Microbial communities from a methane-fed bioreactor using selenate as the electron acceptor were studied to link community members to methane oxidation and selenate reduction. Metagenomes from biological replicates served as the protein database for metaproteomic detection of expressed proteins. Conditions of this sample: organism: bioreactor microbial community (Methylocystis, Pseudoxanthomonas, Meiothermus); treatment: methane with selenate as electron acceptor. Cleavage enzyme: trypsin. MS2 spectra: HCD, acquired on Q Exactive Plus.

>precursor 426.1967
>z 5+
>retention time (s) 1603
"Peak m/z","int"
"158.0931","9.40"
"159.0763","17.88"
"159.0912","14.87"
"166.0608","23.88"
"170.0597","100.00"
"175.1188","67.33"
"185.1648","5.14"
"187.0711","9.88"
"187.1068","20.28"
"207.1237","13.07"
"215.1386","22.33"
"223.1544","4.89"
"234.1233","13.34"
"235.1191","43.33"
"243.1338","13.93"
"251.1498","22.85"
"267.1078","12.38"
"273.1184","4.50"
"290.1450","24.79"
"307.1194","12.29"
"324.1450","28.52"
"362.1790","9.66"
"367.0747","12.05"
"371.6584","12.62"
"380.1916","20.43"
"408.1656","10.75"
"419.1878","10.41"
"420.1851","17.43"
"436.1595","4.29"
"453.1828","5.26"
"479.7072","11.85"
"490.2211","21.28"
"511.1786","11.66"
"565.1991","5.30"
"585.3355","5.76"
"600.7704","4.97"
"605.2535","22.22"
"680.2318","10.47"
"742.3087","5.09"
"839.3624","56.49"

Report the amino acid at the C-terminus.
The residue is arginine (R).

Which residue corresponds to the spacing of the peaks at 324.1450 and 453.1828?
They sit 129.0378 apart, and that matches glutamate (E) (residue mass 129.0426).

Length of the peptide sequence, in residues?
It has 17 residues.

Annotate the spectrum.
175.1188  y1
839.3624  y7
235.1191  internal HP
324.1450  b2
290.1450  y2
251.1498  internal IH
215.1386  internal LE-CO
605.2535  y5
490.2211  y4
380.1916  internal EIH
159.0763  internal DA-CO
420.1851  y7++
159.0912  immonium W
243.1338  internal LE
207.1237  internal HP-CO
371.6584  y6++
267.1078  internal HE
479.7072  y8-H2O++
511.1786  internal HEED
419.1878  y3
187.0711  internal DA
362.1790  internal EIH-H2O
158.0931  y1-NH3
453.1828  b3
742.3087  y6
600.7704  y10-H2O++
223.1544  internal IH-CO
273.1184  y2-NH3

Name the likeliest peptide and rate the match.
  WHEEDVLEIHPHDAEDR 0.99

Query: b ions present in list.
b2 and b3.

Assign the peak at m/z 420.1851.
The peak at m/z 420.1851 is the ion y7++, which here means the last 7 residues (PHDAEDR), charge 2+.

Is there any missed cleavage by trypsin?
No missed sites.